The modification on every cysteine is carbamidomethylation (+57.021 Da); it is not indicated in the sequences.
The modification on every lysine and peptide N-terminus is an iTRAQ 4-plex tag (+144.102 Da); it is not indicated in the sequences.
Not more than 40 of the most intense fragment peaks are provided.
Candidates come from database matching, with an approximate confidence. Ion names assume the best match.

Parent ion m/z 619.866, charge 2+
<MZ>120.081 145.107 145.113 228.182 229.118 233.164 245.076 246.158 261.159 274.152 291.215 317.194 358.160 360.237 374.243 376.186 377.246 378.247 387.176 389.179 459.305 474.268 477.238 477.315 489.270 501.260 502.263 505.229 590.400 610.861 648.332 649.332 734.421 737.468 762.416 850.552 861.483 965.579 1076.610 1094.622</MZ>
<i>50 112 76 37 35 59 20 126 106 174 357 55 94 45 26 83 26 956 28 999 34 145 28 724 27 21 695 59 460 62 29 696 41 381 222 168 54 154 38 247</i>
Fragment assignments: 120.081 immonium F; 229.118 int(DL); 233.164 int(LF-CO); 246.158 a1; 261.159 int(LF); 274.152 b1; 291.215 y1; 360.237 y2-H2O; 374.243 int(LFI); 376.186 int(DLF); 378.247 y2; 389.179 b2; 459.305 y3-H2O; 474.268 a3; 477.315 y3; 489.270 int(DLFI); 502.263 b3; 590.400 y4; 610.861 prec-H2O++; 649.332 b4; 734.421 a5; 737.468 y5; 762.416 b5; 850.552 y6; 861.483 b6; 965.579 y7
Best candidate: EDLFIVSK (confidence 0.99)
PTMs: only the fixed ones; Matched intensity: 89%; Cleavages seen: 7 of 7; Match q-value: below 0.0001; Observed mass: 1237.717 Da; Order not shown by the fragments: none

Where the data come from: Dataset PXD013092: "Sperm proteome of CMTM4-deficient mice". Source species: Mus musculus. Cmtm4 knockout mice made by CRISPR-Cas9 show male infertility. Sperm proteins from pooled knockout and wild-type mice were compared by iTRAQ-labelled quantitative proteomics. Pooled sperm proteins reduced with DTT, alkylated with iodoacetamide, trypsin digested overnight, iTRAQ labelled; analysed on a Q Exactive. The sample: material: sperm; itraq mix: Cmtm4 knockout and wild type. Protein cleavage by trypsin. Instrument of acquisition: Q Exactive.